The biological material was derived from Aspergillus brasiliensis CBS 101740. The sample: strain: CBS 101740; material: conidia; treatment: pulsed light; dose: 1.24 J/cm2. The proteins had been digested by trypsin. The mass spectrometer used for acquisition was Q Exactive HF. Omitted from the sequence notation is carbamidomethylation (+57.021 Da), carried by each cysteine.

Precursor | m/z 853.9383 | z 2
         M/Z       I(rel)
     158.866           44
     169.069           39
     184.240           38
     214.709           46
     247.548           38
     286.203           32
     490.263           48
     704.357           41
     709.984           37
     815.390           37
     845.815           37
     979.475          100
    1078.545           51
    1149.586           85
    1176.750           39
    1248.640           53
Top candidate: GINSSVAVFQDVTGNAK - 90%
Modified residues: none | Formula: C73H119N21O26 | Mass error: -0.9 ppm | Intensity explained: 54% | Cleavages seen: 6 of 16 | Source protein: Ketol-acid reductoisomerase, mitochondrial (ASPBRDRAFT_45871, A0A1L9UCW8) | Taxon: Aspergillus brasiliensis | Observed mass: 1705.862 Da | Residues the ladder does not order: G1-S5, F9-Q10, D11-V12, T13-K17
Explained peaks:
979.48 y9
1149.59 y11
1248.64 y12
1078.55 y10
490.26 y5
704.36 y7
815.39 y8-NH3